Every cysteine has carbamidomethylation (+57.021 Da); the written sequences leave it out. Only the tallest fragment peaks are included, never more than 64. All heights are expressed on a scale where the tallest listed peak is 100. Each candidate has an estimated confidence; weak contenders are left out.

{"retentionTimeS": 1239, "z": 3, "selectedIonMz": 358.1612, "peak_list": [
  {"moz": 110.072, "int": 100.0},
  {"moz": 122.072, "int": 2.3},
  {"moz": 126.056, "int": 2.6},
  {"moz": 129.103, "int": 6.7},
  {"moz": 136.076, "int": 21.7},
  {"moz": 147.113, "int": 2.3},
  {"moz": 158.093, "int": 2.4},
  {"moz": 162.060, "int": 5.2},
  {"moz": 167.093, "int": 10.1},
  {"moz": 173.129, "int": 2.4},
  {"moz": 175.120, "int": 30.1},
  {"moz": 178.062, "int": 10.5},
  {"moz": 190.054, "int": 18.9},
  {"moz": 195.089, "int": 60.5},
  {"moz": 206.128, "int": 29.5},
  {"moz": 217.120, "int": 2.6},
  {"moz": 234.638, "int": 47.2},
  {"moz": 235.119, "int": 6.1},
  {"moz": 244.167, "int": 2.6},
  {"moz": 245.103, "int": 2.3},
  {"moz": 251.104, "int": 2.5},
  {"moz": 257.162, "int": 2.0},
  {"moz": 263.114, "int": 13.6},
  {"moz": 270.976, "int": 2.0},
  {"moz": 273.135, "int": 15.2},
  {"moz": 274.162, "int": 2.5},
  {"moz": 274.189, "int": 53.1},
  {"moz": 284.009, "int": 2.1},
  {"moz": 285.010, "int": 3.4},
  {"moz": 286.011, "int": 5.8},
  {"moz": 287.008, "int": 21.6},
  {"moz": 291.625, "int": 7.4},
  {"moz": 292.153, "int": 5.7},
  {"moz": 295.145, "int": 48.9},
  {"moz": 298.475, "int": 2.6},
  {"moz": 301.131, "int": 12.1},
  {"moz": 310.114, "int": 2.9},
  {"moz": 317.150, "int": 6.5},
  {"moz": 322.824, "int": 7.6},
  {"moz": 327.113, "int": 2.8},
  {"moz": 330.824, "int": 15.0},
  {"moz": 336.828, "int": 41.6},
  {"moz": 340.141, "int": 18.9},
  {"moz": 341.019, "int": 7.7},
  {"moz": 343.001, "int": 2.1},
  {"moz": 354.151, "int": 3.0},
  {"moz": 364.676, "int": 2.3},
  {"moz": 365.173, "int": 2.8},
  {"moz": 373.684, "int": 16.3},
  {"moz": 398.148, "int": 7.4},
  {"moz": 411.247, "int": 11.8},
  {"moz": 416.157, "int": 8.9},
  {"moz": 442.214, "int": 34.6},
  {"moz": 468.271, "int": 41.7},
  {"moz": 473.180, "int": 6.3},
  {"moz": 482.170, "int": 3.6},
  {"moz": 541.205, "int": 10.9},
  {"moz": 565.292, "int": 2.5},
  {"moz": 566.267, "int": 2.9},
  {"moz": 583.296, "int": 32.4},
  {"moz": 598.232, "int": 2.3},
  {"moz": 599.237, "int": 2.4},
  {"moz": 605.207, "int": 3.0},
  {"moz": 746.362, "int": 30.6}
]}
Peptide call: [+42.0106]-M[+15.9949]HYDGHVR 99%
PTMs: acetylation on the N-terminus and oxidation on M1
Matched intensity: 82%
Protein match: Pleckstrin homology domain-containing family G member 5 (PLEKHG5, O94827)
Species: Homo sapiens
Fragment matches: 110.072 -> H immonium | 195.089 -> internal-GH | 274.189 -> y2 | 295.145 -> y7^3 | 234.638 -> y4^2 | 468.271 -> y4 | 336.828 -> prec-CH4SO^3 | 442.214 -> y7^2 | 583.296 -> y5 | 746.362 -> y6 | 175.120 -> y1 | 206.128 -> y3^2 | 136.076 -> Y immonium | 190.054 -> b1 | 373.684 -> y6^2 | 273.135 -> internal-HY-CO | 263.114 -> b2-CH4SO | 301.131 -> internal-HY | 411.247 -> y3 | 541.205 -> b4-CH4SO | 167.093 -> internal-GH-CO | 416.157 -> internal-HYD | 473.180 -> internal-HYDG | 292.153 -> y5^2 | 162.060 -> a1 | 605.207 -> b4 | 566.267 -> y5-NH3 | 310.114 -> internal-DGH | 327.113 -> b2 | 365.173 -> y6-NH3^2 | 565.292 -> y5-H2O | 158.093 -> y1-NH3 | 598.232 -> b5-CH4SO | 364.676 -> y6-H2O^2 | 257.162 -> y2-NH3

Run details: The sample was obtained from Homo sapiens. The digesting enzyme was trypsin. Dissociation method: HCD.